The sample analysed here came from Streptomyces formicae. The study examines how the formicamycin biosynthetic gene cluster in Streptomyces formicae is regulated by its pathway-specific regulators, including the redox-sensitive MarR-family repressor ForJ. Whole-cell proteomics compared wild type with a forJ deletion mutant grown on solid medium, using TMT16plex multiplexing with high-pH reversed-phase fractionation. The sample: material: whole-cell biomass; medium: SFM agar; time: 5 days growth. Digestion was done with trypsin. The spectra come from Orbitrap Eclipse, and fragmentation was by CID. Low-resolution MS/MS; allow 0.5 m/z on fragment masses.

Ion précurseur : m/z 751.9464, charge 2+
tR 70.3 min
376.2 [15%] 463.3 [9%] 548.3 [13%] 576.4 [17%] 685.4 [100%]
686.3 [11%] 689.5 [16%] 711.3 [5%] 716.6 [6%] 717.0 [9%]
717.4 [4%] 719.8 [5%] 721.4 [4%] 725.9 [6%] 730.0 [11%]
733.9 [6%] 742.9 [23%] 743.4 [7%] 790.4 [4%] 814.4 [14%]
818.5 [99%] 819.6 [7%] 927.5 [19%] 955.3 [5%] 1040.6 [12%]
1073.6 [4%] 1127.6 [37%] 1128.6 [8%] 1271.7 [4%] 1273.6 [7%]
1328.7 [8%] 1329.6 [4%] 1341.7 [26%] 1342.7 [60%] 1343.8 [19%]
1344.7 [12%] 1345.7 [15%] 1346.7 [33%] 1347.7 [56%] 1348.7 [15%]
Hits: {"(tmtpro)-ASLLEPGTVGVR": "99%"}
PTMs: a TMTpro tag on the N-terminus; Share of listed intensity explained: 57%; Bond coverage: 7 of 11; Protein's organism: Streptomyces formicae
Fragment assignments:
| m/z | ion |
|---|---|
| 685.4 | y7 |
| 814.4 | y8 |
| 927.5 | y9 |
| 1040.6 | y10 |
| 1127.6 | y11 |
| 376.2 | b1 |
| 463.3 | b2 |
| 576.4 | b3 |
| 689.5 | b4 |
| 818.5 | b5 |
| 1073.6 | b8 |
| 1328.7 | b11 |
| 548.3 | a3 |
| 790.4 | a5 |
| 742.9 | parent-H2O++ |
| 686.3 | y7 iso1 |
| 819.6 | b5 iso1 |
| 1128.6 | y11 iso1 |
| 1329.6 | b11 iso1 |